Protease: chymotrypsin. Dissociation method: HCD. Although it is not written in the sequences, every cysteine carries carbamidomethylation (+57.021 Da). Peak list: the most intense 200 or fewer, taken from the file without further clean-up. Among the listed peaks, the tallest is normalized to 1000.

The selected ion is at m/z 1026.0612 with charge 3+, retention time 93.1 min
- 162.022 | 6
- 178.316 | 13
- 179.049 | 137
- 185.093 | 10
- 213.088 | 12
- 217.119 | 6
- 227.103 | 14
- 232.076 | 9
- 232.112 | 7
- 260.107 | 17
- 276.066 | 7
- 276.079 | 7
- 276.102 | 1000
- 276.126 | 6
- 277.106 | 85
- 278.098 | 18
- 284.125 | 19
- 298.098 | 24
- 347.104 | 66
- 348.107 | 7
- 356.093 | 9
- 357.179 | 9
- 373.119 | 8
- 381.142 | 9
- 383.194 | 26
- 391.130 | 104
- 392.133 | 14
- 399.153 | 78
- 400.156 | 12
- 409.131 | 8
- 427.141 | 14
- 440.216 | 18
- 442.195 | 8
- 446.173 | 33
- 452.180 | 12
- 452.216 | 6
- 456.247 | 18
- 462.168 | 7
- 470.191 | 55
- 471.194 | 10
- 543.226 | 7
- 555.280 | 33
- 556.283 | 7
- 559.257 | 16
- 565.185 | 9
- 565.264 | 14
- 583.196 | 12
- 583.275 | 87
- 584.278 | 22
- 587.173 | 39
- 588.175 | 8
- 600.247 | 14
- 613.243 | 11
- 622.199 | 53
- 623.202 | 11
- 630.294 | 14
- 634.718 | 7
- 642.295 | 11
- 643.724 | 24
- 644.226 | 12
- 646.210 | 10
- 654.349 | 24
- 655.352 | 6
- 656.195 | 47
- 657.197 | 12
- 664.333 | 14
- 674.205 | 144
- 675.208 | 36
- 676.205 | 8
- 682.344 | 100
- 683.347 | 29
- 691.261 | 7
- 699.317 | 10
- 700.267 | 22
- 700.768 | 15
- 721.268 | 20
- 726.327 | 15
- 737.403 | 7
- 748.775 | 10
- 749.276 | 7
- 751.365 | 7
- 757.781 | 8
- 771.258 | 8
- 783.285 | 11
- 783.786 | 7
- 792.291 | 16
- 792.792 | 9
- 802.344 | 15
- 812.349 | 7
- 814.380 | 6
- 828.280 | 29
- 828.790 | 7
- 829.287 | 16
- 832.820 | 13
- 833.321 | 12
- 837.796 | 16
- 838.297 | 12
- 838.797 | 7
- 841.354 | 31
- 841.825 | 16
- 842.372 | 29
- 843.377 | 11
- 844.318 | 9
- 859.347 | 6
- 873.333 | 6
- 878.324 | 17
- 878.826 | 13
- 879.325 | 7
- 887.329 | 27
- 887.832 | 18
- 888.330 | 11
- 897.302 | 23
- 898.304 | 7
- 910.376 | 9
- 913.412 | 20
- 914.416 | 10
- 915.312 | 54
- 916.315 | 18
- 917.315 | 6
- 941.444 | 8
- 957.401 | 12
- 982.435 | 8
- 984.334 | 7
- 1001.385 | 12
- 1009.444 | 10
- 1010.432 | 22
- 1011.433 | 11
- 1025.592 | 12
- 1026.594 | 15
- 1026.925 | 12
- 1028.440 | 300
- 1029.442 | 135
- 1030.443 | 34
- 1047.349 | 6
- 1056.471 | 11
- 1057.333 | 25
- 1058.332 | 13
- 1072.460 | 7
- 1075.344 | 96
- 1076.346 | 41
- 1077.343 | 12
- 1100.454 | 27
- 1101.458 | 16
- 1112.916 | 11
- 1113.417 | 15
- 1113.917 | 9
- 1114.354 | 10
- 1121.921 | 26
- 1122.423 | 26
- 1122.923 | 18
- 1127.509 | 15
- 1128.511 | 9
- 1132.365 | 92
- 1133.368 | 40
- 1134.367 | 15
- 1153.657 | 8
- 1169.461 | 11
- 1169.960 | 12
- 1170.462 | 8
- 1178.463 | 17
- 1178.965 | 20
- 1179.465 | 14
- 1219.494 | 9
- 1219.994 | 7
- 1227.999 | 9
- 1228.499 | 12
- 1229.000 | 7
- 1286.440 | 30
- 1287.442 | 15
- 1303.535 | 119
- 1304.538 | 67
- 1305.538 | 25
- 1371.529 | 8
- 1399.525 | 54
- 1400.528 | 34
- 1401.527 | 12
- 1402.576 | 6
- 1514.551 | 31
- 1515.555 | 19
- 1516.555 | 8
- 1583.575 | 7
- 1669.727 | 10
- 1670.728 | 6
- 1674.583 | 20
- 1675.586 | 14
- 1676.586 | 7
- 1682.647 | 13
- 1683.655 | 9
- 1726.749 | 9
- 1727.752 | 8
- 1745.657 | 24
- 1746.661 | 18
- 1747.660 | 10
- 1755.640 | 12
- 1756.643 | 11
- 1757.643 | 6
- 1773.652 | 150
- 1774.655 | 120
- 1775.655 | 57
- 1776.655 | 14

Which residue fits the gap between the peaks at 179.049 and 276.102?
The match is proline (P): gap 97.053, residue mass 97.053.

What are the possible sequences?
1. HCECSPGSCGPGLDCVPEGDALVCADPC	very strong, 99%

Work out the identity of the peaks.
y1: 179.049
int(SP): 185.093
int(DP): 213.088
int(PE): 227.103
int(CA): 232.076
int(CV-CO): 232.112
int(CV): 260.107
int(DC): 276.066
y2: 276.102
y2+i: 277.106
int(PEG): 284.125
b2: 298.098
int(CAD): 347.104
int(CAD)+i: 348.107
int(GDAL): 357.179
y3-H2O: 373.119
int(PGLD): 383.194
y3: 391.130
y3+i: 392.133
int(PEGD): 399.153
int(PEGD)+i: 400.156
b3-H2O: 409.131
b3: 427.141
int(GLDC): 446.173
y4: 462.168
int(PEGDA): 470.191
int(PEGDA)+i: 471.194
int(PGLDC): 543.226
int(PEGDAL): 583.275
int(PEGDAL)+i: 584.278
b4: 587.173
b4+i: 588.175
y5: 622.199
y5+i: 623.202
b12-H2O^2: 634.718
int(PGLDCV): 642.295
b12^2: 643.724
b12^2+i: 644.226
a5: 646.210
b5-H2O: 656.195
b5-H2O+i: 657.197
b5: 674.205
b5+i: 675.208
b5+2i: 676.205
b13-H2O^2: 691.261
b13^2: 700.267
b13^2+i: 700.768
y6: 721.268
b14-H2O^2: 748.775
b14-H2O^2+i: 749.276
b14^2: 757.781
b6: 771.258
b7: 828.280
b7+i: 829.287
b15^2: 837.796
b15^2+i: 838.297
b15^2+2i: 838.797
b16-H2O^2: 878.324
b16-H2O^2+i: 878.826
b16-H2O^2+2i: 879.325
b16^2: 887.329
b16^2+i: 887.832
b16^2+2i: 888.330
b8-H2O: 897.302
b8-H2O+i: 898.304
b8: 915.312
b8+i: 916.315
b8+2i: 917.315
a9: 1047.349
b9-H2O: 1057.333
b9-H2O+i: 1058.332
b9: 1075.344
b9+i: 1076.346
b9+2i: 1077.343
b21-H2O^2: 1112.916
b21-H2O^2+i: 1113.417
b21-H2O^2+2i: 1113.917
b10-H2O: 1114.354
b21^2: 1121.921
b21^2+i: 1122.423
b21^2+2i: 1122.923
b10: 1132.365
b10+i: 1133.368
b10+2i: 1134.367
b22-H2O^2: 1169.461
b22-H2O^2+i: 1169.960
b22-H2O^2+2i: 1170.462
b22^2: 1178.463
b22^2+i: 1178.965
b22^2+2i: 1179.465
b23^2: 1227.999
b23^2+i: 1228.499
b23^2+2i: 1229.000
b12: 1286.440
b12+i: 1287.442
y12: 1303.535
y12+i: 1304.538
y12+2i: 1305.538
a13: 1371.529
b13: 1399.525
b13+i: 1400.528
b13+2i: 1401.527
b14: 1514.551
b14+i: 1515.555
b14+2i: 1516.555
b15: 1674.583
b15+i: 1675.586
b15+2i: 1676.586
a16: 1745.657
a16+i: 1746.661
a16+2i: 1747.660
b16-H2O: 1755.640
b16-H2O+i: 1756.643
b16-H2O+2i: 1757.643
b16: 1773.652
b16+i: 1774.655
b16+2i: 1775.655
b16+3i: 1776.655

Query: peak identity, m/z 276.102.
m/z 276.102: y2, the last 2 residues (PC), charge 1+.